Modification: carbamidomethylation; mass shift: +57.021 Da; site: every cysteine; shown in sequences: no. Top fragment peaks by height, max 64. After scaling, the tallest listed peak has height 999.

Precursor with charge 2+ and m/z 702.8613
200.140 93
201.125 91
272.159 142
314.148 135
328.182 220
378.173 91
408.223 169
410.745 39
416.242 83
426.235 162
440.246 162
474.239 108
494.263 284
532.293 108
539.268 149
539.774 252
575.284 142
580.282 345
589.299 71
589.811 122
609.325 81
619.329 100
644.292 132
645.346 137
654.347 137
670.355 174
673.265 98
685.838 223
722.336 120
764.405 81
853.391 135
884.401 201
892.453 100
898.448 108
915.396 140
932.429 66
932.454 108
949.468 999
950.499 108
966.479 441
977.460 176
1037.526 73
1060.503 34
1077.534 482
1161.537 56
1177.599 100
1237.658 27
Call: DIVQGQFDNGLAK - probable
Chemical formula: C61H97N17O21
Neutral mass: 1403.708 Da
Fragment annotation: y2-H2O 200.140; a2 201.125; internal-QGQ 314.148; b3 328.182; y10^2 539.268; y11-NH3^2 580.282; y12^2 645.346; y7 764.405; y8 892.453; y9-NH3 932.454; y9 949.468; y10-NH3 1060.503; y10 1077.534

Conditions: Derived from Flavobacterium johnsoniae. Experimental condition: medium: CYE medium. Protease for the digest: trypsin. Source instrument: timsTOF Pro.